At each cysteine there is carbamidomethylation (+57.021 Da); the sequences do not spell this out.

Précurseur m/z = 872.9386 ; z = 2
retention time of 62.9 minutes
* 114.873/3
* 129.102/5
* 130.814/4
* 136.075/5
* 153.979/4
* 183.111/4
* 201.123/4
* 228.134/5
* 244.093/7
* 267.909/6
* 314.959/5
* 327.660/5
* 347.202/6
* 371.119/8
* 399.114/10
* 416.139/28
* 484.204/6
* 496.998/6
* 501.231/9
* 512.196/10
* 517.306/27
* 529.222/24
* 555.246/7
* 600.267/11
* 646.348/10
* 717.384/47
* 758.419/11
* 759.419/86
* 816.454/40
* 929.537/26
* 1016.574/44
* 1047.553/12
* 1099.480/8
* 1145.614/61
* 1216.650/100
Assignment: N(deam)GENIAESLVAEGLATR, probability 85%; NGEN(deam)IAESLVAEGLATR, probability 10%
Calculated mass: 1743.8639 Da; Protein match: Staphylococcal nuclease domain-containing protein 1 (SND1, Q7KZF4); Location: 119-135; Measured neutral mass: 1743.863 Da; Stretches of unproven order: N1-N4, G13-L14, A15-R17
Fragment ions for the first candidate:
mz,ion
347.202,y3
517.306,y5
646.348,y6
717.384,y7
816.454,y8
929.537,y9
1016.574,y10
1145.614,y11
1216.650,y12
416.139,b4
529.222,b5
399.114,b4-NH3
512.196,b5-NH3
501.231,a5
183.111,SL-H2O internal
201.123,SL internal
228.134,NI internal
244.093,EN internal

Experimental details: The analysed material came from Homo sapiens. Fragmented using HCD.